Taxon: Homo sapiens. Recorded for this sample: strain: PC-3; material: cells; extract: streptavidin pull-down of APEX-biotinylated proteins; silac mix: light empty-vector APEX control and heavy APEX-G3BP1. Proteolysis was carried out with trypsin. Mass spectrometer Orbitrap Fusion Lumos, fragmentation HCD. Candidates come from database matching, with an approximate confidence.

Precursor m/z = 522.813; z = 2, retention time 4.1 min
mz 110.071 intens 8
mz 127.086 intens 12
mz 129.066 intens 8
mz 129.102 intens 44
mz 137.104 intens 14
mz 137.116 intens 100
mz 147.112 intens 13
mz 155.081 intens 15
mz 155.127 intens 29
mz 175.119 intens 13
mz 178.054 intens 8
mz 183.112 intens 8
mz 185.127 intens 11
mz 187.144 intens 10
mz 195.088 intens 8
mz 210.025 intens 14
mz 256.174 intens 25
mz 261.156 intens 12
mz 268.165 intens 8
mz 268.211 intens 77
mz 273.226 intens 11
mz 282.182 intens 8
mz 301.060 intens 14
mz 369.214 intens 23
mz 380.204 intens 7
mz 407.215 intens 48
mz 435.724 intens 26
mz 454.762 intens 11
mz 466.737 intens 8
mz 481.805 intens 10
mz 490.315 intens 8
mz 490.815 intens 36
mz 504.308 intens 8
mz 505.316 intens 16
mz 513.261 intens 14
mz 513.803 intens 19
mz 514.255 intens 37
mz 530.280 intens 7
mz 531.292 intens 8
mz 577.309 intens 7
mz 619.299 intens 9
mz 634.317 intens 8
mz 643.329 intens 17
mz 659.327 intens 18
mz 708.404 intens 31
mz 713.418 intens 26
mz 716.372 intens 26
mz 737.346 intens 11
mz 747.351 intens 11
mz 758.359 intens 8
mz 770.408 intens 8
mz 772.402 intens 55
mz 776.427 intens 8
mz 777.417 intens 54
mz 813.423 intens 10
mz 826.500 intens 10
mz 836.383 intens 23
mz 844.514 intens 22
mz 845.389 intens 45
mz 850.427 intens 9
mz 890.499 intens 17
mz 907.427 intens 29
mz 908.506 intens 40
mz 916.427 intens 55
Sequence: K[+8.0142]K[+8.0142]LEM[+15.9949]DLK[+8.0142]
Confidence in the match: secure, 99%
Next best: none
Modifications: a heavy SILAC label on K1, a heavy SILAC label on K2, oxidation on M5 and a heavy SILAC label on K8 | Chemical formula: C26[13C]18H81N5[15N]6O14S | Calculated mass: 1043.6111 Da | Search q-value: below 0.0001 | Protein match: Myosin-9 (MYH9, P35579) | Location: 1613-1620 | Species: Homo sapiens | Neutral mass: 1043.611 Da
Assigned peaks:
ion	m/z
y1	155.127
y2	268.211
y4	530.280
y5	659.327
y6	772.402
y7	908.506
y7++	454.762
b2	273.226
b6	777.417
b7	890.499
y1-H2O	137.116
y6-CH4SO	708.404
y7-CH4SO	844.514
b6-CH4SO	713.418
b6-H2O++	380.204
b7-CH4SO	826.500
p-CH4SO++	490.815
p-H2O++	513.803